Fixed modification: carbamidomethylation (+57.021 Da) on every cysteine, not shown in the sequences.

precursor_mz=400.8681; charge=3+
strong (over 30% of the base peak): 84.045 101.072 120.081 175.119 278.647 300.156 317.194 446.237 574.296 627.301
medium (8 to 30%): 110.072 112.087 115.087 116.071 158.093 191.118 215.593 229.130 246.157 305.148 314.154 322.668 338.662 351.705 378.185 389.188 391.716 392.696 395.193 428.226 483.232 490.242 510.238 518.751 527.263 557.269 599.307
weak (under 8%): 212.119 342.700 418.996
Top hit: FARDHQEAAR
Estimated probability: 0.99
Alternatives: none
PTMs: none
Calculated mass: 1199.5796 Da
Error: +2.4 ppm
Explained intensity: 75%
Backbone bonds with an ion: 7 of 9
Protein: Beta-lactamase (NITINOP_2591, A0A0S4KYM3)
Precursor neutral mass: 1199.582 Da
What each peak is:
84.05 → imm E-H2O
101.07 → imm Q
110.07 → imm H
112.09 → imm R-NH3
120.08 → imm F
158.09 → y_1-NH3
175.12 → y_1
191.12 → a_2
229.13 → y_2-NH3
246.16 → y_2
278.65 → y_5-H2O 2+
305.15 → b_5-H2O 2+
314.15 → b_5 2+
317.19 → y_3
378.19 → b_6 2+
395.19 → p-NH3 3+
428.23 → y_4-H2O
446.24 → y_4
483.23 → y_8-NH3 2+
490.24 → b_4
518.75 → y_9-NH3 2+
527.26 → y_9 2+
557.27 → y_5-NH3
574.30 → y_5
599.31 → a_5
627.30 → b_5

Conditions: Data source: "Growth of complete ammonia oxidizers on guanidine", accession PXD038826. Species: Candidatus Nitrospira inopinata. Protease: trypsin. Mass spectrometer Q Exactive HF, fragmentation HCD.